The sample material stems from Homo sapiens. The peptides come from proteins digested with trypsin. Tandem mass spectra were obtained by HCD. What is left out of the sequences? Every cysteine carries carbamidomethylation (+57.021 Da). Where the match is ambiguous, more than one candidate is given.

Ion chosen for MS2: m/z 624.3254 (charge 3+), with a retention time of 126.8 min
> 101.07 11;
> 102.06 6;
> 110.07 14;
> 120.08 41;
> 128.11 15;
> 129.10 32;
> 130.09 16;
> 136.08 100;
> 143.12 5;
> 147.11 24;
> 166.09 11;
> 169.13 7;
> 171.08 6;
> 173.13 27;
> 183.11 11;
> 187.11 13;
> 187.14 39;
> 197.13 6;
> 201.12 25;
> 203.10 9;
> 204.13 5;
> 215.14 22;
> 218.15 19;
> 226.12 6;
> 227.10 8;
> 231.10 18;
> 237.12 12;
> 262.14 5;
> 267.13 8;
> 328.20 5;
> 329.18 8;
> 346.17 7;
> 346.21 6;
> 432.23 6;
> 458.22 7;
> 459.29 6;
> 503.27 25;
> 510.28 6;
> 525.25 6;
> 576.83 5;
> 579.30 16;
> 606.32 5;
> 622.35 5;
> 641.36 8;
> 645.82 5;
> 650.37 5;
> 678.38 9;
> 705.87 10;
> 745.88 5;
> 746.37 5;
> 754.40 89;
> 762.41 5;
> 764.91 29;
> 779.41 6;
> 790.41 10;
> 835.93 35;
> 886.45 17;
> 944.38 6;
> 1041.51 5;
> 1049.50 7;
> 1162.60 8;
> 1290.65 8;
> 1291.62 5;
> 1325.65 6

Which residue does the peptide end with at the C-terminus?
K, lysine.

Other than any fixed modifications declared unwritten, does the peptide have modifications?
Negative.

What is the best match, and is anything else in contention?
VTYPEENRIFYLQAK (prob. 99%)

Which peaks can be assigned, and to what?
101.07 (Q immonium), 102.06 (E immonium), 120.08 (F immonium), 129.10 (y1-H2O+), 130.09 (y1-NH3+), 136.08 (Y immonium), 147.11 (y1+), 173.13 (a2+), 183.11 (b2-H2O+), 201.12 (b2+), 218.15 (y2+), 227.10 (int PE), 328.20 (y3-H2O+), 329.18 (y3-NH3+), 346.17 (b3-H2O+), 346.21 (y3+), 459.29 (y4+), 503.27 (y12+++), 576.83 (y9++), 622.35 (y5+), 641.36 (y10++), 705.87 (y11++), 745.88 (y12-NH3++), 754.40 (y12++), 835.93 (y13++), 886.45 (y14++)